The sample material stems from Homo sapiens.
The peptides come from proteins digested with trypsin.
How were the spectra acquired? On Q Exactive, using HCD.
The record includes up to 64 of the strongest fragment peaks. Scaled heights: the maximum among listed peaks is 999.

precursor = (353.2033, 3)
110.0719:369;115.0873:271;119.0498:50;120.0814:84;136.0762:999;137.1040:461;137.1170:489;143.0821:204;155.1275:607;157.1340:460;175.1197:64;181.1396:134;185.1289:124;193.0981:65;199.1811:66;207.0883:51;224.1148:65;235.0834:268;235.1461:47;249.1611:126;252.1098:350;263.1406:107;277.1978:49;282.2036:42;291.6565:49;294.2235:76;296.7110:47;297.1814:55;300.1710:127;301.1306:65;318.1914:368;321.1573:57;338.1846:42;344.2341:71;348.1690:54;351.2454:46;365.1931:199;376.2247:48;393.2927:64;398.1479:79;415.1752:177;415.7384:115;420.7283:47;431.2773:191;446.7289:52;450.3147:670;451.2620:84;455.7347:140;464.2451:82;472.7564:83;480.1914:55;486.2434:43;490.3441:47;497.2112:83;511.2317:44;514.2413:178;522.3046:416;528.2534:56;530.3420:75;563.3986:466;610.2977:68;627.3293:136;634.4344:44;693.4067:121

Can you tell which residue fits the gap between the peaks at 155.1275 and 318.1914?
Peak-to-peak difference 163.0639; matches tyrosine (Y), residue mass 163.0633.

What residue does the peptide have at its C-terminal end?
Lysine (K).

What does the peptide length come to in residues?
8 amino acid residues.

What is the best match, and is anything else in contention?
LNHYVLYK[Label:13C(6)15N(2)]
Posterior probability: 0.99

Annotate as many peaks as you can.
136.0762 is imm Y | 155.1275 is y1 | 137.1170 is y1-H2O | 110.0719 is imm H | 318.1914 is y2 | 365.1931 is b3 | 431.2773 is y3 | 514.2413 is int. NHYV | 415.1752 is int. NHY | 627.3293 is b5 | 693.4067 is y5 | 415.7384 is y6++ | 472.7564 is y7++ | 464.2451 is y7-NH3++ | 530.3420 is y4 | 610.2977 is b5-NH3 | 528.2534 is b4 | 348.1690 is b3-NH3 | 376.2247 is int. YVL | 511.2317 is b4-NH3

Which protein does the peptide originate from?
26S proteasome non-ATPase regulatory subunit 3 (PSMD3, O43242), residues 108 to 115.

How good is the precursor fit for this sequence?
The mass error is +3.1 ppm, as the calculated m/z is 353.2022.

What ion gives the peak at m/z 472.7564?
The identity of the m/z 472.7564 peak is y7++: the last 7 residues (NHYVLYK), charge 2+.

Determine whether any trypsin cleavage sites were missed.
Count: 0.